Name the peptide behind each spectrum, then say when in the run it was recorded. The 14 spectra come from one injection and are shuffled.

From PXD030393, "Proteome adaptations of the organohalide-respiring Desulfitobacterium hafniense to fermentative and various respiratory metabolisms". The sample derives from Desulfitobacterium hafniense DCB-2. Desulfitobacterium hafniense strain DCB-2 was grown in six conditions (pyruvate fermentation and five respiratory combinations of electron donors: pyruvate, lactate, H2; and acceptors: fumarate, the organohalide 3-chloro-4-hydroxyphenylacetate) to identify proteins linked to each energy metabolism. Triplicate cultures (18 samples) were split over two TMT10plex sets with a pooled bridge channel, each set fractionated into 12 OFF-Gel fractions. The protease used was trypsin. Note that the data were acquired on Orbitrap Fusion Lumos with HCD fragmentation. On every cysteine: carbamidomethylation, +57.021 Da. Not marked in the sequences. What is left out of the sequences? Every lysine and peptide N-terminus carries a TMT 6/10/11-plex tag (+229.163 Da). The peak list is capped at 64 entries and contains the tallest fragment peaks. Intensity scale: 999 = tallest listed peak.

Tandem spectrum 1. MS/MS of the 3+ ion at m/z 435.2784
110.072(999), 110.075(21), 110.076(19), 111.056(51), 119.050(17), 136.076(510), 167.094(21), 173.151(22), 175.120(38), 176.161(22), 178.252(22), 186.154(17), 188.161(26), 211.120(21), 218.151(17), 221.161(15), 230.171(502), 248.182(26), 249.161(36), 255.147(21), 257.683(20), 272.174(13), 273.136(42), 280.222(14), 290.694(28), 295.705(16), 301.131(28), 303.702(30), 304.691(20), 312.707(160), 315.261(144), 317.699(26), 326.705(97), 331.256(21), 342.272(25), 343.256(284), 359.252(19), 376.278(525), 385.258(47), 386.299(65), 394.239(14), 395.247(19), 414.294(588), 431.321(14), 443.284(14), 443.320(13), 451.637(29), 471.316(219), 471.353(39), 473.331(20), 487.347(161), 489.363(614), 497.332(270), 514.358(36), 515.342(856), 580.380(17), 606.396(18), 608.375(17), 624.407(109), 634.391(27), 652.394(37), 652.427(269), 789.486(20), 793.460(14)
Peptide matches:
#1 IATHYLK	99%
Peaks accounted for:
- 110.07: H immonium
- 515.34: b3
- 489.36: y2
- 414.29: b2
- 376.28: y1
- 136.08: Y immonium
- 230.17: whole tag
- 343.26: b1
- 497.33: b3-H2O
- 652.43: y3
- 487.35: a3
- 315.26: a1
- 326.71: b4²⁺
- 386.30: a2
- 273.14: internal HY-CO
- 471.35: y2-H2O
- 301.13: internal HY
- 634.39: b4-H2O
- 317.70: b4-H2O²⁺
- 789.49: y4
- 395.25: y4²⁺
- 359.25: y1-NH3
Recorded at 69.2 min

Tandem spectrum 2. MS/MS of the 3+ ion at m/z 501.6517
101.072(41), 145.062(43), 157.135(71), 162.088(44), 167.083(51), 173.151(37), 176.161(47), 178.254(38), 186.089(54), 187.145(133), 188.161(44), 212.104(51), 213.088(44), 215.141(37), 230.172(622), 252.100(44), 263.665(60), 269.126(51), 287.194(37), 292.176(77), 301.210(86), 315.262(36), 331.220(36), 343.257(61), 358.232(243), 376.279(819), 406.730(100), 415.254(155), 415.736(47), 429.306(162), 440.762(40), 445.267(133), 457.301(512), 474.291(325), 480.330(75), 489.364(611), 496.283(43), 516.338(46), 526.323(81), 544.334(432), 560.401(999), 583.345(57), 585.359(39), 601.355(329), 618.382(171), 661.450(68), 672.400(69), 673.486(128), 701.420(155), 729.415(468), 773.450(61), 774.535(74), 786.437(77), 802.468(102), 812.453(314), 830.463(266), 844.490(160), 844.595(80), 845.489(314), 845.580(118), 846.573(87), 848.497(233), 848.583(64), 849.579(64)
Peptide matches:
#1 AGVSGQTIAIK	99%
Peaks accounted for:
- 560.40: y3
- 376.28: y1
- 230.17: whole tag
- 489.36: y2
- 457.30: b3
- 729.42: b6
- 544.33: b4
- 601.36: b5
- 812.45: b7-H2O
- 830.46: b7
- 358.23: b2
- 429.31: a3
- 701.42: a6
- 187.15: internal TI-CO
- 673.49: y4
- 802.47: a7
- 301.21: b1
- 526.32: b4-H2O
- 774.54: y5
- 583.35: b5-H2O
- 186.09: internal GQ
- 516.34: a4
- 145.06: internal SG
- 101.07: Q immonium
- 215.14: internal TI
Recorded at 76.4 min

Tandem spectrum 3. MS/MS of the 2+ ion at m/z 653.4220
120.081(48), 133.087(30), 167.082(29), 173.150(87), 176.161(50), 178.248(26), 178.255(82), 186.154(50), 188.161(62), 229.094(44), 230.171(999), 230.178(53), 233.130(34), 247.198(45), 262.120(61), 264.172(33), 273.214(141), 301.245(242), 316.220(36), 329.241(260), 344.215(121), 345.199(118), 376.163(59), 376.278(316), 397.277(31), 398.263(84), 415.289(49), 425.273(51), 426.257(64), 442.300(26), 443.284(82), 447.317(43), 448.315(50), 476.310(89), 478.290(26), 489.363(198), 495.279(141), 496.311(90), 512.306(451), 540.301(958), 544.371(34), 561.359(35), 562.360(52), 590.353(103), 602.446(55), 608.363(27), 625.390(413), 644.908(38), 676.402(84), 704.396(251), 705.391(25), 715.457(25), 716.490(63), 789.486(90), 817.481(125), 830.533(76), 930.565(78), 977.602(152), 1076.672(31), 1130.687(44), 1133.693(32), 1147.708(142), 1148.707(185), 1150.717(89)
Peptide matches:
#1 VFNNILK	99%
Peaks accounted for:
- 230.17: whole tag
- 376.28: y1
- 329.24: b1
- 704.40: b4
- 301.25: a1
- 489.36: y2
- 977.60: y6
- 817.48: b5
- 590.35: b3
- 789.49: a5
- 476.31: b2
- 676.40: a4
- 930.57: b6
- 830.53: y5
- 716.49: y4
- 376.16: internal FNN
- 602.45: y3
- 562.36: a3
- 448.32: a2
- 120.08: F immonium
- 644.91: precursor-NH3²⁺
Recorded at 95.7 min

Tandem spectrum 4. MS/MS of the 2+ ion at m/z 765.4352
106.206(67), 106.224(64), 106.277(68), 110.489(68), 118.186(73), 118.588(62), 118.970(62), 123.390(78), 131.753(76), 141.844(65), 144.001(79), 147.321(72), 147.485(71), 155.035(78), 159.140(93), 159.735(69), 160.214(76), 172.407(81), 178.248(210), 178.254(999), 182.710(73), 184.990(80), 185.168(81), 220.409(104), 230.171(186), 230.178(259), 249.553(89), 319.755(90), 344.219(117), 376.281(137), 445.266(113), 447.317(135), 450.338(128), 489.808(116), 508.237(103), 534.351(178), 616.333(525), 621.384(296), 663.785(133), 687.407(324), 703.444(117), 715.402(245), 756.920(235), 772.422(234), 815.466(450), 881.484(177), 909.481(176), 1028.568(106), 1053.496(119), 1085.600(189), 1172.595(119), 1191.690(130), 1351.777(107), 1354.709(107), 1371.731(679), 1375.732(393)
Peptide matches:
#1 NTGNVGHSSAK	90%
Peaks accounted for:
- 616.33: b4
- 815.47: y6
- 687.41: a5
- 621.38: y4
- 715.40: b5
- 756.92: precursor-NH3²⁺
- 772.42: b6
- 1085.60: y9
- 230.17: whole tag
- 534.35: y3
- 881.48: a7
- 909.48: b7
- 376.28: y1
- 447.32: y2
- 344.22: b1
- 445.27: b2
Recorded at 42.2 min

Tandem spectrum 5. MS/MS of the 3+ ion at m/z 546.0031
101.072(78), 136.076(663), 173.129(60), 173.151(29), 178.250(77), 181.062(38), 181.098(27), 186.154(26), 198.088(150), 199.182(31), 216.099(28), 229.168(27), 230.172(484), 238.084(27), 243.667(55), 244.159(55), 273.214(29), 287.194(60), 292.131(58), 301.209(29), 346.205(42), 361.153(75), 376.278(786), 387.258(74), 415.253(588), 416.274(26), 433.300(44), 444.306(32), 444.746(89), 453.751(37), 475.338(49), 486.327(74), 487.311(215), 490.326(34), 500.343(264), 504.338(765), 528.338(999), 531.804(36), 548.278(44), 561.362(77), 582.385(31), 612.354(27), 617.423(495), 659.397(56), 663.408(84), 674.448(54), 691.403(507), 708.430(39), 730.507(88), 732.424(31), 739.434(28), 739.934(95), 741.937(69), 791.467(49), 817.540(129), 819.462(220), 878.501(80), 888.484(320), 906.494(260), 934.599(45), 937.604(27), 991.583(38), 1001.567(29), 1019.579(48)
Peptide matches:
#1 GQIYQSLLQK	99%
Peaks accounted for:
- 528.34: b3
- 376.28: y1
- 504.34: y2
- 136.08: Y immonium
- 415.25: b2
- 691.40: b4
- 617.42: y3
- 230.17: whole tag
- 888.48: b6-H2O
- 500.34: a3
- 906.49: b6
- 819.46: b5
- 487.31: y2-NH3
- 198.09: internal QS-H2O
- 817.54: y5
- 730.51: y4
- 663.41: a4
- 878.50: a6
- 101.07: Q immonium
- 486.33: y2-H2O
- 387.26: a2
- 287.19: b1
- 292.13: internal YQ
- 244.16: y2-NH3²⁺
- 791.47: a5
- 1019.58: b7
- 991.58: a7
- 1001.57: b7-H2O
- 216.10: internal QS
Recorded at 93.3 min

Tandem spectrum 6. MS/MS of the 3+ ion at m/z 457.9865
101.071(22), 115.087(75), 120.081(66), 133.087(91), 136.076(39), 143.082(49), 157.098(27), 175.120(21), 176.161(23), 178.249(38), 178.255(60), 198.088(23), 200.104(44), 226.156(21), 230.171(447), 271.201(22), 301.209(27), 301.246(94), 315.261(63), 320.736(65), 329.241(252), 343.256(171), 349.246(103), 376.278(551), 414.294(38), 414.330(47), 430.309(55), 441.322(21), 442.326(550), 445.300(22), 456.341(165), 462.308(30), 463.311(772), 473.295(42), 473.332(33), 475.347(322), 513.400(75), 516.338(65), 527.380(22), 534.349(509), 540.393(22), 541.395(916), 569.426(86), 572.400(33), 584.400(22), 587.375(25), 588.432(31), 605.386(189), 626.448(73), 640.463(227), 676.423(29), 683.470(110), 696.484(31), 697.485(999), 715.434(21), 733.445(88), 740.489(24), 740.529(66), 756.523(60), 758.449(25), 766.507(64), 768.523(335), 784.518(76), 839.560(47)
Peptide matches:
#1 IILGGTIVK	99%
Peaks accounted for:
- 376.28: y1
- 230.17: whole tag
- 475.35: y2
- 343.26: b1
- 456.34: b2
- 683.47: b5
- 569.43: b3
- 784.52: b6
- 626.45: b4
- 766.51: b6-H2O
- 315.26: a1
- 756.52: a6
- 588.43: y3
Apparently also in the isolation window: VIVVGAAASK/3 at m/z 458.31, with b2 442.33, y2 463.31, y3 534.35, b3 541.40, y4 605.39, b4 640.46, y5 676.42, b5 697.49, y6 733.45, b6 768.52, b7 839.56
Recorded at 100.7 min

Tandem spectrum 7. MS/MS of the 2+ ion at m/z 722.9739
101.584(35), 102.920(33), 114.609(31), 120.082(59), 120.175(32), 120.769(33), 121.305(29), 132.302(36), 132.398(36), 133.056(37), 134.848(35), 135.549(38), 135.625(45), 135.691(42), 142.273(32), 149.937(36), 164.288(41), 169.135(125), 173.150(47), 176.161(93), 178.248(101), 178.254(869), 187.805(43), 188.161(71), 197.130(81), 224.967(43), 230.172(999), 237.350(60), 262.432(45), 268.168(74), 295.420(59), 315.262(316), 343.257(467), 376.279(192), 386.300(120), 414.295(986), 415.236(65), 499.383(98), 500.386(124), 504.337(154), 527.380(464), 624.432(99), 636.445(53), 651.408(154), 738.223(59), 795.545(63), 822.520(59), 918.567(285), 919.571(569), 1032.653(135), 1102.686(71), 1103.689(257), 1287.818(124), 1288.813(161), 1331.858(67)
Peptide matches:
#1 IALPVAFQK	99%
Peaks accounted for:
- 230.17: whole tag
- 414.30: b2
- 343.26: b1
- 527.38: b3
- 315.26: a1
- 918.57: y6
- 376.28: y1
- 651.41: y3
- 504.34: y2
- 169.14: internal PV-CO
- 386.30: a2
- 624.43: b4
- 499.38: a3
- 197.13: internal PV
- 268.17: internal PVA
- 1102.69: y8
- 415.24: internal PVAF
- 120.08: F immonium
Recorded at 106.2 min

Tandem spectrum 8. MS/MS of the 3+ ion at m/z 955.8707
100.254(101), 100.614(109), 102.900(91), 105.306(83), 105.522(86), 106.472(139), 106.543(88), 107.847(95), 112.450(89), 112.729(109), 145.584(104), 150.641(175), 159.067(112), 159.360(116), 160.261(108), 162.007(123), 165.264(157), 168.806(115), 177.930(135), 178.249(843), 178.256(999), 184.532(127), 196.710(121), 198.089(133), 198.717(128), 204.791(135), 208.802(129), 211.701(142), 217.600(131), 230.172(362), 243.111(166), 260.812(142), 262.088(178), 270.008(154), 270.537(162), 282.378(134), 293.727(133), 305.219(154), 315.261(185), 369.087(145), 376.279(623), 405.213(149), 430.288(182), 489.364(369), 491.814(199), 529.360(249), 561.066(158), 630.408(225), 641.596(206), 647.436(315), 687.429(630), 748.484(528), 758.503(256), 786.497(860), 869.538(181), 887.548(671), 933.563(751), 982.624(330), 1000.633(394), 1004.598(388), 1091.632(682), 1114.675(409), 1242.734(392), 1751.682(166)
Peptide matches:
#1 ISVTGVTLNQSAM(+15.99)NLSAGGATGTLK	99%
Peaks accounted for:
- 786.50: b6
- 933.56: y8
- 1091.63: y10
- 887.55: b7
- 687.43: b5
- 376.28: y1
- 748.48: y5
- 1114.68: b9
- 1000.63: b8
- 1242.73: b10
- 1004.60: y9
- 489.36: y2
- 230.17: whole tag
- 982.62: b8-H2O
- 647.44: y4
- 758.50: a6
- 529.36: b3
- 630.41: b4
- 315.26: a1
- 430.29: b2
- 869.54: b7-H2O
- 262.09: internal M(+15.99)N
- 243.11: internal NQ
Recorded at 98.5 min

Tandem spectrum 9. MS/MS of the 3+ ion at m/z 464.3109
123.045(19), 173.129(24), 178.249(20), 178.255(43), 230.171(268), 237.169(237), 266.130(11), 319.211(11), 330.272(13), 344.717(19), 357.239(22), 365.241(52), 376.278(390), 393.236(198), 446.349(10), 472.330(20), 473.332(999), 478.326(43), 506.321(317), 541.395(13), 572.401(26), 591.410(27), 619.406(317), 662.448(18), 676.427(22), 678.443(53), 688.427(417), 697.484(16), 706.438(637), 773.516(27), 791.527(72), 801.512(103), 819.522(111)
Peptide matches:
#1 YLLSLVPK	99%
Peaks accounted for:
- 473.33: y2
- 706.44: b4
- 688.43: b4-H2O
- 376.28: y1
- 506.32: b2
- 619.41: b3
- 230.17: whole tag
- 237.17: y2²⁺
- 393.24: b1
- 819.52: b5
- 801.51: b5-H2O
- 791.53: a5
- 678.44: a4
- 365.24: a1
- 478.33: a2
- 591.41: a3
- 572.40: y3
Recorded at 112.0 min

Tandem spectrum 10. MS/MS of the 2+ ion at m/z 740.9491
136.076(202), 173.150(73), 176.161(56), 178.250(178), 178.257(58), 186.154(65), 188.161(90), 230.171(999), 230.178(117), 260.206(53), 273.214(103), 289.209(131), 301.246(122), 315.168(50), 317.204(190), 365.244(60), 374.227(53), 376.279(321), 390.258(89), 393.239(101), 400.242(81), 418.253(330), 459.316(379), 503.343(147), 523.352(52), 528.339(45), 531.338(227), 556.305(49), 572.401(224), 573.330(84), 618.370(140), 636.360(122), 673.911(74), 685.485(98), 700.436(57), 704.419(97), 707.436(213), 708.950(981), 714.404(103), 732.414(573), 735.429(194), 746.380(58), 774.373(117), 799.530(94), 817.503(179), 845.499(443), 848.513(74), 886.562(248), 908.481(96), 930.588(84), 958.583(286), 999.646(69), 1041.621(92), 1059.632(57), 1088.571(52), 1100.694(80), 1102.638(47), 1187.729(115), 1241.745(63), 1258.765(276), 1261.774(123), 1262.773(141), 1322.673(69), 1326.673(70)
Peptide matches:
#1 STISNLLM(+15.99)K	99%
Peaks accounted for:
- 230.17: whole tag
- 708.95: precursor-CH4SO²⁺
- 732.41: b5
- 845.50: b6
- 459.32: y2-CH4SO
- 418.25: b2
- 376.28: y1
- 958.58: b7
- 886.56: y6-CH4SO
- 531.34: b3
- 572.40: y3-CH4SO
- 317.20: b1
- 817.50: a6
- 503.34: a3
- 618.37: b4
- 289.21: a1
- 714.40: b5-H2O
- 685.49: y4-CH4SO
- 704.42: a5
- 799.53: y5-CH4SO
- 1041.62: b8-CH4SO
- 390.26: a2
- 930.59: a7
- 400.24: b2-H2O
- 1100.69: y8-CH4SO
- 999.65: y7-CH4SO
- 315.17: internal ISN
Recorded at 92.6 min

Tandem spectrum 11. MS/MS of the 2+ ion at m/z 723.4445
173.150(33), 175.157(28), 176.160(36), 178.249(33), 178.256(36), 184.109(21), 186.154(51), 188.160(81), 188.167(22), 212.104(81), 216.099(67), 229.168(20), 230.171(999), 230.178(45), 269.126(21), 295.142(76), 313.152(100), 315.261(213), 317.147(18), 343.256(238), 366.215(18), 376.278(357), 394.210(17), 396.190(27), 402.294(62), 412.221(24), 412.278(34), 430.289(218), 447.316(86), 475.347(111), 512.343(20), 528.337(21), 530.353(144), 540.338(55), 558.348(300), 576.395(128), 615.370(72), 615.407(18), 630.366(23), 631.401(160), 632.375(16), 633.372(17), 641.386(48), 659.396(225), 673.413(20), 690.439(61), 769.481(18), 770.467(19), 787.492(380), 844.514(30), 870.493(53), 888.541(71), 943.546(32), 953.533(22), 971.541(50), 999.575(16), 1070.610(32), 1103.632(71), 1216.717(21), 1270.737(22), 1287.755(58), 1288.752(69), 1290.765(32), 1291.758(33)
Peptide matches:
#1 LSQTPNTVK	99%
Peaks accounted for:
- 230.17: whole tag
- 787.49: y5
- 376.28: y1
- 558.35: b3
- 343.26: b1
- 659.40: b4
- 430.29: b2
- 315.26: a1
- 631.40: a4
- 530.35: a3
- 576.40: y3
- 475.35: y2
- 313.15: internal TPN
- 212.10: internal PN
- 295.14: internal TPN-H2O
- 888.54: y6
- 1103.63: y8
- 216.10: internal SQ
- 402.29: a2
- 690.44: y4
- 540.34: b3-H2O
- 870.49: b6
- 971.54: b7
- 641.39: b4-H2O
- 412.28: b2-H2O
- 943.55: a7
- 1070.61: b8
- 412.22: internal PNTV
- 953.53: b7-H2O
- 184.11: internal PN-CO
- 673.41: y4-NH3
- 770.47: y5-NH3
- 317.15: internal SQT
- 769.48: y5-H2O
- 999.58: y7-NH3
Recorded at 66.4 min

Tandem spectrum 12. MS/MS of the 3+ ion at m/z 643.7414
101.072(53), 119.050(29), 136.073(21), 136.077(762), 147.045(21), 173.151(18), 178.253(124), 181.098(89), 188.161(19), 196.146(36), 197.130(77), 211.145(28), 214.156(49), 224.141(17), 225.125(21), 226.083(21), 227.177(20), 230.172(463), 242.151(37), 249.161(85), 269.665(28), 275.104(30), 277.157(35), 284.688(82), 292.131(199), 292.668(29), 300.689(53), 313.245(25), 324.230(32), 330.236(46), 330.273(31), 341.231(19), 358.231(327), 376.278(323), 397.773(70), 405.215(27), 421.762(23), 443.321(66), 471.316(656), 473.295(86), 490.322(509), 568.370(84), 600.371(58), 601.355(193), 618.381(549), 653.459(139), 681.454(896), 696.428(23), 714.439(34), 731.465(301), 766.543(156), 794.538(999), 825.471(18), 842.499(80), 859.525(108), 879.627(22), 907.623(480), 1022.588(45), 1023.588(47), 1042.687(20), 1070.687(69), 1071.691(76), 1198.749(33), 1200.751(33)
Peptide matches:
#1 QLPLLLYQIQNK	99%
Peaks accounted for:
- 794.54: b5
- 681.45: b4
- 136.08: Y immonium
- 471.32: b2
- 618.38: y3
- 490.32: y2
- 907.62: b6
- 230.17: whole tag
- 358.23: b1
- 376.28: y1
- 731.47: y4
- 292.13: internal YQ
- 601.36: y3-NH3
- 766.54: a5
- 653.46: a4
- 859.53: y5
- 473.30: y2-NH3
- 249.16: internal LY-CO
- 568.37: b3
- 842.50: y5-NH3
- 1071.69: b7+i
- 1070.69: b7
- 443.32: a2
- 600.37: y3-H2O
- 101.07: Q immonium
- 214.16: internal QI-CO
- 1023.59: y6+i
- 330.24: a1
- 1022.59: y6
- 242.15: internal QI
- 277.16: internal LY
- 714.44: y4-NH3
- 1198.75: b8
- 324.23: internal LPL
- 211.15: internal LP
- 405.22: internal LYQ
- 879.63: a6
- 1042.69: a7
- 227.18: internal LL
Recorded at 116.5 min

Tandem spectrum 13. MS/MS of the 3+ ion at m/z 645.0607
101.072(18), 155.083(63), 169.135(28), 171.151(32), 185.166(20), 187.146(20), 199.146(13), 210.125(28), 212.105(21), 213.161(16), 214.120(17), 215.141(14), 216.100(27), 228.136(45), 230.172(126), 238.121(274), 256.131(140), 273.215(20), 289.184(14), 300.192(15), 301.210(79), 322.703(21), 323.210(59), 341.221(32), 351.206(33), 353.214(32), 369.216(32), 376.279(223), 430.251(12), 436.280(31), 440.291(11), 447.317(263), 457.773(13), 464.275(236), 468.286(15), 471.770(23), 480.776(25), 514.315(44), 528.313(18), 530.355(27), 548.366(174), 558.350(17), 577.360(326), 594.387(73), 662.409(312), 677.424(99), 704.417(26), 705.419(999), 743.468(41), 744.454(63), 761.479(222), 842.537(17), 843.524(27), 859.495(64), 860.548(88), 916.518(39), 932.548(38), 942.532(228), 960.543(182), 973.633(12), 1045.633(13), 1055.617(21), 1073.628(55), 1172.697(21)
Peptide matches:
#1 AYLQPGTIVVNTAK	99%
Peaks accounted for:
- 705.42: b4
- 577.36: b3
- 662.41: y4
- 238.12: internal PGT-H2O
- 447.32: y2
- 464.28: b2
- 942.53: b7-H2O
- 376.28: y1
- 761.48: y5
- 960.54: b7
- 548.37: y3
- 256.13: internal PGT
- 230.17: whole tag
- 677.42: a4
- 860.55: y6
- 301.21: b1
- 859.50: b6
- 155.08: internal PG
- 744.45: y5-NH3
- 1073.63: b8
- 743.47: y5-H2O
- 932.55: a7
- 171.15: internal VV-CO
- 369.22: internal PGTI
- 436.28: a2
- 843.52: y6-NH3
- 216.10: internal NT
- 530.36: y3-H2O
- 1055.62: b8-H2O
- 322.70: y4-H2O²⁺
- 1172.70: b9
- 185.17: internal IV-CO
- 273.22: a1
- 187.15: internal TI-CO
- 101.07: Q immonium
- 214.12: internal VN
- 842.54: y6-H2O
- 213.16: internal IV
- 468.29: internal PGTIV
- 215.14: internal TI
- 1045.63: a8
- 199.15: internal VV
- 973.63: y7
Recorded at 92.9 min

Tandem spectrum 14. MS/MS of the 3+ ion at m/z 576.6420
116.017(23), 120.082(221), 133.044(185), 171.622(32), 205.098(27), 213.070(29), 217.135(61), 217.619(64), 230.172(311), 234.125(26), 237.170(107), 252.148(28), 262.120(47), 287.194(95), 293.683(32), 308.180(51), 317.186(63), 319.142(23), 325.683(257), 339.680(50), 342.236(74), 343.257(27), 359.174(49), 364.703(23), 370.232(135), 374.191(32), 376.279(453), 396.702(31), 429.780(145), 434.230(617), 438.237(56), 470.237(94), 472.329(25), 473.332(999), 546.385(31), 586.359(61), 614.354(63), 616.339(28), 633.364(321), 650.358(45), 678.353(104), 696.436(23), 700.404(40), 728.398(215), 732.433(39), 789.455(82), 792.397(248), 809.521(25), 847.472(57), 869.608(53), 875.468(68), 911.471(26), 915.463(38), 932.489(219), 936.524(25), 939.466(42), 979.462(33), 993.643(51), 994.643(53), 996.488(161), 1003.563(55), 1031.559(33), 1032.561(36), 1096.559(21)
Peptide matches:
#1 GM(+15.99)PFNFGVCPK	99%
Peaks accounted for:
- 473.33: y2
- 434.23: b2
- 376.28: y1
- 633.36: y3
- 230.17: whole tag
- 792.40: b5
- 120.08: F immonium
- 932.49: b7-CH4SO
- 728.40: b5-CH4SO
- 133.04: C(cam) immonium
- 996.49: b7
- 370.23: b2-CH4SO
- 237.17: y2²⁺
- 678.35: b4
- 287.19: b1
- 789.46: y5
- 875.47: b6-CH4SO
- 317.19: y3²⁺
- 614.35: b4-CH4SO
- 359.17: internal PFN
- 262.12: internal FN
- 650.36: a4
- 939.47: b6
- 732.43: y4
- 1032.56: b8-CH4SO+i
- 1031.56: b8-CH4SO
- 979.46: b7-NH3
- 616.34: y3-NH3
- 205.10: internal FG
- 234.13: internal FN-CO
- 911.47: a6
- 936.52: y6
- 319.14: internal NFG
Recorded at 91.8 min